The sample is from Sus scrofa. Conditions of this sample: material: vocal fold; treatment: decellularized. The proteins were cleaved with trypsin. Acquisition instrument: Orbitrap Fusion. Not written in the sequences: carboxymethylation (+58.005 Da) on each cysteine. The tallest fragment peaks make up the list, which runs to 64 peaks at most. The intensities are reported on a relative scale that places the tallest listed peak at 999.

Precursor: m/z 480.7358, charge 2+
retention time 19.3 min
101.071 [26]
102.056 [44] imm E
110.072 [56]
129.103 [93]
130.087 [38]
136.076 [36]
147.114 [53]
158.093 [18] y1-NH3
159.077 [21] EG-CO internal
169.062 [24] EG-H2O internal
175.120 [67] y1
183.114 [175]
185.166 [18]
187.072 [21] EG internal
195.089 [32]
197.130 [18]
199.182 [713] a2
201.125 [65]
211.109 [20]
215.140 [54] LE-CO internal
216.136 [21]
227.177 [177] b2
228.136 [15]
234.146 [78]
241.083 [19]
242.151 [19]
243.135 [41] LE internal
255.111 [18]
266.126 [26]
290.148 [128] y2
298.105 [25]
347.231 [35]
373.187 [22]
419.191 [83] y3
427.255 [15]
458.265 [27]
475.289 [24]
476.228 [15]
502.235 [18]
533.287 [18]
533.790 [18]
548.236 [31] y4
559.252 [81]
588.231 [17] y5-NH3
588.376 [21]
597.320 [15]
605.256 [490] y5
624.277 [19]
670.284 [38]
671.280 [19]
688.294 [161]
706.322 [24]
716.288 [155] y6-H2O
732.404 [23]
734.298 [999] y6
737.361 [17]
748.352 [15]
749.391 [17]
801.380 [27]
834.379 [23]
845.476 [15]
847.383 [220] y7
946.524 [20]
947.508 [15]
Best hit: LLEGEEN(+0.98)R, probability 0.99
Intensity explained: 68%
Backbone bonds with an ion: 7 of 7
Stretches of unproven order: none